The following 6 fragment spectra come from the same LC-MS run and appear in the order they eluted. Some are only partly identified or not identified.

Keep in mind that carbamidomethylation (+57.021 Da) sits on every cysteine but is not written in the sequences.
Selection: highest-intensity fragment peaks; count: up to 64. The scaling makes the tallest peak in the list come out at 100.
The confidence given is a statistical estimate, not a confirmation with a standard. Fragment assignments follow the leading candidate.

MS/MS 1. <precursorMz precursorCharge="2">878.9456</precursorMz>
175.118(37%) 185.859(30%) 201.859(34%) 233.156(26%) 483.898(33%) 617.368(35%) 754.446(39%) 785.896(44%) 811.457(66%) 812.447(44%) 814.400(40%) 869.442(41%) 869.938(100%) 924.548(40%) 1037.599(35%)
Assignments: 869.938 is precursor-NH3++, 811.457 is y7, 785.896 is y13++, 869.442 is precursor-H2O++, 814.400 is y14++, 924.548 is y8, 754.446 is y6, 175.118 is y1, 617.368 is y5
Proposed peptides:
* KGDECELLGHSKNIR selected as M+1	almost certain, 99%
Share of listed intensity explained: 69%; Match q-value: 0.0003; Source protein: Elongation factor Tu, mitochondrial (TUFM, P49411); Protein's organism: Homo sapiens; Measured neutral mass: 1755.877 Da (M+1 peak); Stretches of unproven order: D3-L7, S11-I14

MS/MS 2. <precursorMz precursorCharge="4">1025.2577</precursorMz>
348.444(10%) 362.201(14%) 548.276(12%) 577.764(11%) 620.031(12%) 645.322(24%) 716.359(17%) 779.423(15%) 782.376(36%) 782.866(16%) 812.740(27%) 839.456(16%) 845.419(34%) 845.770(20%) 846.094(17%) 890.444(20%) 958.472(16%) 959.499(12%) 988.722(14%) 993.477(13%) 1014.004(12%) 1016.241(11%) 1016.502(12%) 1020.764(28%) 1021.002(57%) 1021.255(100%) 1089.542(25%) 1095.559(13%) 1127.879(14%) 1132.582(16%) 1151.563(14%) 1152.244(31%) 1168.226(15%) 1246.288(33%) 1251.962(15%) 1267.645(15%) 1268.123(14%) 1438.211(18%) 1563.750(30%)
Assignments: 782.376 is y14++, 845.419 is b22+++, 1563.750 is y14, 1020.764 is precursor-NH3++++, 1089.542 is b19++, 645.322 is y6, 716.359 is y7, 958.472 is y9, 1267.645 is b22++, 1168.226 is y31+++, 362.201 is y3, 1151.563 is b30+++, 1127.879 is b29+++, 1095.559 is y10, 548.276 is y5, 1016.502 is b18-H2O++
Proposed peptides:
* KSEHLSVRPQTALEENETQKEVPQDQHLEAPADQSK selected as M+1	about even, 50%
* KSEHLSVRPQTALEEN[Deamidated]ETQKEVPQDQHLEAPADQSK	less likely, 20%
* KSEHLSVRPQTALEENETQ[Deamidated]KEVPQDQHLEAPADQSK	less likely, 5%
Measured neutral mass: 4097.002 Da (M+1 peak)

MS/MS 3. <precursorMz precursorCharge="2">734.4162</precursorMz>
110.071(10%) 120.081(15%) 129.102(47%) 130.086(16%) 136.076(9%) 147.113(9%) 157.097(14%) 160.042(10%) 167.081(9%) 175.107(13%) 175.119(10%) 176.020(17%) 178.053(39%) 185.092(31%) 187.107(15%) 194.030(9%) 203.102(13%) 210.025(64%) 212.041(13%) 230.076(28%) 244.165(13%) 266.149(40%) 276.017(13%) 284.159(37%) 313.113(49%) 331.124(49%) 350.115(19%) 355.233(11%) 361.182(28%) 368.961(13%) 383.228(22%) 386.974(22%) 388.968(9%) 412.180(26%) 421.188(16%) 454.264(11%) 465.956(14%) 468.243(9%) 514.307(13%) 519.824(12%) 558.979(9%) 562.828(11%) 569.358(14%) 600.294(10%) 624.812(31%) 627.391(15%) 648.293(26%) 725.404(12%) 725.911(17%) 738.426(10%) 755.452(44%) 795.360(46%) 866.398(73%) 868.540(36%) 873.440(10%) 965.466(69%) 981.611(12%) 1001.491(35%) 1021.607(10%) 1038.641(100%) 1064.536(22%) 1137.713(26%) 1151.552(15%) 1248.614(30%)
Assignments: 1038.641 is y9, 331.124 is b3, 313.113 is b3-H2O, 129.102 is y1-H2O, 755.452 is y6, 868.540 is y7, 230.076 is b2, 412.180 is b4-H2O, 1137.713 is y10, 725.911 is precursor-H2O++ 13C, 130.086 is y1-NH3, 627.391 is y5, 569.358 is y10++, 244.165 is y2, 514.307 is y4, 725.404 is precursor-H2O++, 519.824 is y9++, 981.611 is y8, 355.233 is int(LIQ), 1021.607 is y9-NH3, 738.426 is y6-NH3, 600.294 is b6, 147.113 is y1
Proposed peptides:
* N[Deamidated]NTVGLIQLNRPK	more likely than not, 70%
* NN[Deamidated]TVGLIQLNRPK	less likely, 30%
Same sequence; the site is what is uncertain.
Source protein: Enoyl-CoA hydratase, mitochondrial (ECHS1, P30084); Protein's organism: Homo sapiens; Measured neutral mass: 1466.818 Da

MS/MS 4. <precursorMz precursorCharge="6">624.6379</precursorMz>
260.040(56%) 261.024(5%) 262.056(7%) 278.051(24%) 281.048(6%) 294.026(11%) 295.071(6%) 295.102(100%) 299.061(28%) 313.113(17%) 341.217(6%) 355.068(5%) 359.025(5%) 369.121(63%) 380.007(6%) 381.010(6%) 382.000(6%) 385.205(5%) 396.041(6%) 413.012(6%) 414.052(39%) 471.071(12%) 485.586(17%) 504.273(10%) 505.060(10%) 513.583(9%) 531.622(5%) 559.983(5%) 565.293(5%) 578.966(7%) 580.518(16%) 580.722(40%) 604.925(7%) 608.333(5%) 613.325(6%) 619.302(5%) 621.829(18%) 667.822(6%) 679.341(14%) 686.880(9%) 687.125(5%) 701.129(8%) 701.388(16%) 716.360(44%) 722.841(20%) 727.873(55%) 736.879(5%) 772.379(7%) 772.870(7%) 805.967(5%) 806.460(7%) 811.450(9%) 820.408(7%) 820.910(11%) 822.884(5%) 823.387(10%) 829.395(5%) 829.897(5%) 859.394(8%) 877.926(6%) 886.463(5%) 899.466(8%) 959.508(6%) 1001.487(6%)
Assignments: 727.873 is y12++, 621.829 is y10++, 485.586 is y12+++, 679.341 is y11++, 820.910 is y14++ 13C, 823.387 is b16++ 13C, 820.408 is y14++, 877.926 is y15++, 613.325 is y10-NH3++, 822.884 is b16++, 565.293 is y9++
Proposed peptides:
* SIAACHNVGLLAHDGQVNEDGQPDLGKARDYYTR selected as M+2	about even, 55%
Measured neutral mass: 3741.784 Da (M+2 peak)

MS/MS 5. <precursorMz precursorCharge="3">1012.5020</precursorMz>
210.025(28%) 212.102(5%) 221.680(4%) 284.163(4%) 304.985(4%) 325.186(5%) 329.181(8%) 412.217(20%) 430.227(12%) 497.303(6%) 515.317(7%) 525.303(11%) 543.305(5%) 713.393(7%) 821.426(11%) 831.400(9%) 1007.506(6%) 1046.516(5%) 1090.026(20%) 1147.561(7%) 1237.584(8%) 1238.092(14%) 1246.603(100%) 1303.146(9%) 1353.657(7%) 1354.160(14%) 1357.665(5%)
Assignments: 1246.603 is y22++, 412.217 is b4-H2O, 1090.026 is y19++, 1354.160 is y24++ 13C, 1238.092 is y22-NH3++, 430.227 is b4, 821.426 is y14++, 525.303 is b5-H2O, 1303.146 is y23++, 1237.584 is y22-H2O++, 329.181 is b3, 1353.657 is y24++, 515.317 is a5, 713.393 is y12++, 1147.561 is y20++, 543.305 is b5, 1046.516 is y18++
Proposed peptides:
* SLQTLPTDSSTFDTDTFCPPRPKPVAR selected as M+1	highly likely, 90%
Share of listed intensity explained: 78%; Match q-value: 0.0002; Source protein: Mitochondrial dynamics protein MIEF1 (MIEF1, Q9NQG6); Protein's organism: Homo sapiens; Measured neutral mass: 3034.484 Da (M+1 peak); Stretches of unproven order: S1-Q3, P6-T7, S10-D13, T14-D15, T16-R27

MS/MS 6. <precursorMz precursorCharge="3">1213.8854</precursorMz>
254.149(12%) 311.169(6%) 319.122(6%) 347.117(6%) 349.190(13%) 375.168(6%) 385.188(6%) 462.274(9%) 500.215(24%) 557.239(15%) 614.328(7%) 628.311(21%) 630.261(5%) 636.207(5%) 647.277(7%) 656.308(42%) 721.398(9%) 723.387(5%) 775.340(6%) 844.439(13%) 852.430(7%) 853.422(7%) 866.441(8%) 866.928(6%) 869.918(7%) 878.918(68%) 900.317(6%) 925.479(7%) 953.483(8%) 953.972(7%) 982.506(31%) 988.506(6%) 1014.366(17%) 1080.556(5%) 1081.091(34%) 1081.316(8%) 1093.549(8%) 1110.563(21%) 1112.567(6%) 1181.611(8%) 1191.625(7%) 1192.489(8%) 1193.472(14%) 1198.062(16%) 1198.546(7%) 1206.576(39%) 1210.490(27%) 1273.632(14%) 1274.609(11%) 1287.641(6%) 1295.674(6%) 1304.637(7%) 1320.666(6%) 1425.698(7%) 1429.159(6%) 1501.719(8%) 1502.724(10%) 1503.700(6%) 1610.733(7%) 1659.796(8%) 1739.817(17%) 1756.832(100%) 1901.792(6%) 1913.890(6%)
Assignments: 1756.832 is y17, 878.918 is y17++, 982.506 is y10, 1210.490 is b10, 628.311 is y12-H2O++, 1110.563 is y11, 1739.817 is y17-NH3, 1014.366 is b8, 1273.632 is y12, 1193.472 is b10-NH3, 349.190 is y3, 254.149 is int(VPG), 1502.724 is y14 13C, 462.274 is y4, 721.398 is y7, 1093.549 is y11-NH3, 1501.719 is y14, 1659.796 is y16, 1192.489 is b10-H2O, 647.277 is int(PSANNY), 869.918 is y17-H2O++, 925.479 is y9, 375.168 is int(YNP), 347.117 is b2, 311.169 is int(NPV), 319.122 is a2, 900.317 is b7, 636.207 is b5
Proposed peptides:
* CWSSDTYNPVPGVM[Oxidation]DGVPSANNYQGGFGTTLMAK selected as M+2	highly likely, 85%
Share of listed intensity explained: 56%; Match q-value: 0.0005; Source protein: 3-hydroxyisobutyrate dehydrogenase, mitochondrial (HIBADH, P31937); Protein's organism: Homo sapiens; Measured neutral mass: 3638.634 Da (M+2 peak); Stretches of unproven order: C1-W2, S3-D5, T6-Y7, P9-V10, P11-V17, S19-A20, G26-F27, G28-T30, M32-K34

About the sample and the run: Species listed for the study: Homo sapiens and Mus musculus. Proteins were proteolysed with trypsin. Mass spectrometer used: Q Exactive.